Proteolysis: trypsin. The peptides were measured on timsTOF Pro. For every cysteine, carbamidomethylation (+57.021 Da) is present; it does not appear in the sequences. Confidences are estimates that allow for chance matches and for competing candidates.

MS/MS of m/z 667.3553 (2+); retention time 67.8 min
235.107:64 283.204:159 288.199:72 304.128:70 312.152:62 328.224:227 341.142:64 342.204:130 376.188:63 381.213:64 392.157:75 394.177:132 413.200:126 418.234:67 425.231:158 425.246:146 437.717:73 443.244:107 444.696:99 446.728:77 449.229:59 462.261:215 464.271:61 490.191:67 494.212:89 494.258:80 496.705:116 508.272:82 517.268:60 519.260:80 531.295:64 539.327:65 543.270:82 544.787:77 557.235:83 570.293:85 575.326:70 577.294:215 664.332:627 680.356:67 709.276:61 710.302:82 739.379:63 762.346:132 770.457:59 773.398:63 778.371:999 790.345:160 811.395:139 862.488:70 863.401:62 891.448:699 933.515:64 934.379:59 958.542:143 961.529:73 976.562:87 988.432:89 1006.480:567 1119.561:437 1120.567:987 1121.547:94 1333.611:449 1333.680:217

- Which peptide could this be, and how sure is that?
  TILDLNSDSSLR
Confidence: almost certain

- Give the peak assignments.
  288.20 (y2+); 328.22 (b3+); 342.20 (int(ILD)); 425.25 (b4-H2O+); 437.72 (y8-NH3++); 443.24 (b4+); 462.26 (y4+); 577.29 (y5+); 664.33 (y6+); 778.37 (y7+); 891.45 (y8+); 1006.48 (y9+); 1119.56 (y10+)

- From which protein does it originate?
  AP-1 complex subunit gamma-1 (apl4, Q9UU81), residues 323 to 334.